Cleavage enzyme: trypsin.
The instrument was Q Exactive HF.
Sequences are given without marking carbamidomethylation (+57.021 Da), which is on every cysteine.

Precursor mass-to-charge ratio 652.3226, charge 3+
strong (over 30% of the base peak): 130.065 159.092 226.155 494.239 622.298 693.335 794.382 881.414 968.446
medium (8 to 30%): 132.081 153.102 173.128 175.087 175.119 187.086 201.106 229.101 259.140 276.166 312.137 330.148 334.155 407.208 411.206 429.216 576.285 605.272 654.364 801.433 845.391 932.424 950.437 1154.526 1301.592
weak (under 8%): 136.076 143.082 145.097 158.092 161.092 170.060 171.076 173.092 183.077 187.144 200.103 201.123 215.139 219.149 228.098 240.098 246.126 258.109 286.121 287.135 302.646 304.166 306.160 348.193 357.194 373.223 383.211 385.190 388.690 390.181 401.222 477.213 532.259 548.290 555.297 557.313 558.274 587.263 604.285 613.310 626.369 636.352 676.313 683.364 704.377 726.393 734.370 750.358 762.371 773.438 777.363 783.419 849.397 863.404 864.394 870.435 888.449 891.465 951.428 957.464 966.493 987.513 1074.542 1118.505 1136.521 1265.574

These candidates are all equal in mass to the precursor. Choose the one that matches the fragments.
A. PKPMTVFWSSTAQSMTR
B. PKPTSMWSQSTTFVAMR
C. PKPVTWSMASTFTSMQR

A

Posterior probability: 0.99
Annotation:
175.119 → y1 +R
276.166 → y2 +T
407.208 → y3 +M
494.239 → y4 +S
622.298 → y5 +Q
693.335 → y6 +A
794.382 → y7 +T
881.414 → y8 +S
968.446 → y9 +S
1154.526 → y10 +W
1301.592 → y11 +F
226.155 → b2 +PK
555.297 → b5 +PMT
654.364 → b6 +V
801.433 → b7 +F
401.222 → b7^2
987.513 → b8 +W
1074.542 → b9 +S
158.092 → y1-17
259.140 → y2-17
390.181 → y3-17
477.213 → y4-17
604.285 → y5-18
605.272 → y5-17
302.646 → y5-18^2
676.313 → y6-17
777.363 → y7-17
388.690 → y7-18^2
863.404 → y8-18
864.394 → y8-17
950.437 → y9-18
951.428 → y9-17
1136.521 → y10-18
153.102 → b3-18^2
636.352 → b6-18
783.419 → b7-18
626.369 → a6
773.438 → a7
145.097 → int(TA-28)
173.092 → int(TA)
173.128 → int(TV-28)
200.103 → int(AQ)
201.106 → int(PM-28)
201.123 → int(TV)
229.101 → int(PM)
287.135 → int(AQS)
306.160 → int(FW-28)
312.137 → int(PMT-18)
330.148 → int(PMT)
334.155 → int(FW)
348.193 → int(TVF)
357.194 → int(KPM)
429.216 → int(PMTV)
576.285 → int(PMTVF)
159.092 → Imm-W